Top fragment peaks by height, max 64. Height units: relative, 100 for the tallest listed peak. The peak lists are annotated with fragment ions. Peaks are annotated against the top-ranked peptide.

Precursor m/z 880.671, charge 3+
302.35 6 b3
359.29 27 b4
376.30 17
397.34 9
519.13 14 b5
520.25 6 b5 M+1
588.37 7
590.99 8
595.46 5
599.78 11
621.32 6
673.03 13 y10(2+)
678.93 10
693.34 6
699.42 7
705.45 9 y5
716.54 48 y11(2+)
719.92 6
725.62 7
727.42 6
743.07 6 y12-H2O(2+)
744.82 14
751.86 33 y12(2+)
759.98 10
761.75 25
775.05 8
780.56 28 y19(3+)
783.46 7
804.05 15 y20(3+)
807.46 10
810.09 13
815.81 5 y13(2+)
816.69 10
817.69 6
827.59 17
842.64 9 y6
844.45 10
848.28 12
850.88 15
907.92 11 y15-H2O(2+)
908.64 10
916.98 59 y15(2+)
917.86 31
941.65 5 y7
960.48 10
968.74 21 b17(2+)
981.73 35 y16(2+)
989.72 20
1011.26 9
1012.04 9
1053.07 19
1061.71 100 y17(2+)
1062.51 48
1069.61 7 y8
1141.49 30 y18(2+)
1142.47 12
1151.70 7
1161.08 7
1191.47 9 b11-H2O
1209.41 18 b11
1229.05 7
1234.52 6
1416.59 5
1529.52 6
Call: C(+39.99)SAGC(+57.02)C(+57.02)EDSQASM(+15.99)QQVHQC(+57.02)IER - 0.70

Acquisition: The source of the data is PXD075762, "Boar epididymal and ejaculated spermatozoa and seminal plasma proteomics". Organism(s): Sus scrofa domesticus. The sample: strain: Pietrain; material: ejaculated spermatozoa; health: mature fertile; fraction: gel band 17; extract: SDS extraction, SDS-PAGE in-gel tryptic digest. The protein sample was treated with trypsin for digestion. Spectra were recorded on LTQ Orbitrap Velos using CID fragmentation. Fragments were measured at unit resolution, so match them within 0.5 m/z.